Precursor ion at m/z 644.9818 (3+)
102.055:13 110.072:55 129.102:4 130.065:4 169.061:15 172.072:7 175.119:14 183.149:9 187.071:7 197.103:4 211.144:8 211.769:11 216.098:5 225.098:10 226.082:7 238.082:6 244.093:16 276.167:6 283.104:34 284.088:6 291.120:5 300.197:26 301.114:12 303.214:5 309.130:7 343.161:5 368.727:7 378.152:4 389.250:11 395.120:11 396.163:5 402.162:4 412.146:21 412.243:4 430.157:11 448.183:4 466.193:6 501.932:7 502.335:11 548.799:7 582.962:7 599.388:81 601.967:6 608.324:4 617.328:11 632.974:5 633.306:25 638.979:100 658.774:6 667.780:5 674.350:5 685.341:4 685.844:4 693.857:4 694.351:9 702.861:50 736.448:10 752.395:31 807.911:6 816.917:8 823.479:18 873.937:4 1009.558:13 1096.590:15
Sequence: EGNEVGNHSWSHPLLTR
Conf.: very high, 99%
Modifications: none
Molecular formula: C83H125N27O27
Theoretical neutral mass: 1931.9238 Da
Error: -0.1 ppm
Share of listed intensity explained: 88%
Bond coverage: 16 of 16
Protein: Peptidoglycan-N-acetylmuramic acid deacetylase PdaC (pdaC, O34798)
Protein positions: 329-345
Species: Bacillus subtilis
Measured neutral mass: 1931.924 Da
Order not shown by the fragments: none
Ions assigned: a1 (102.055), imm. H (110.072), b2-H2O (169.061), int GN (172.072), y1 (175.119), int PL-CO (183.149), b2 (187.071), int HS-CO (197.103), int PL (211.144), int NE-CO (216.098), int HS (225.098), int NE-H2O (226.082), int NE (244.093), y2 (276.167), b3-H2O (283.104), b3-NH3 (284.088), y5++ (300.197), b3 (301.114), int GNH (309.130), int NEV (343.161), y6++ (368.727), y3 (389.250), int GNHS (396.163), a4 (402.162), b4-H2O (412.146), y7++ (412.243), b4 (430.157), y4 (502.335), y9++ (548.799), y15+++ (582.962), y5 (599.388), y16+++ (601.967), y10-H2O++ (608.324), y10++ (617.328), precursor-H2O+++ (638.979), b12-H2O++ (658.774), b12++ (667.780), y11++ (674.350), y12-H2O++ (693.857), y12-NH3++ (694.351), y12++ (702.861), y6 (736.448), y13++ (752.395), y14-H2O++ (807.911), y14++ (816.917), y7 (823.479), y15++ (873.937), y8 (1009.558), y9 (1096.590)

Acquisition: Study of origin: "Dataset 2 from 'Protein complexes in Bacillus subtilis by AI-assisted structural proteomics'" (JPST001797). Source species: Bacillus subtilis subsp. subtilis str. 168. The sample: strain: 168; material: cell debris (insoluble fraction); treatment: in-cell crosslinking with DSSO; fraction: SCX 14. The digestion used trypsin. The spectra were recorded on Q Exactive HF.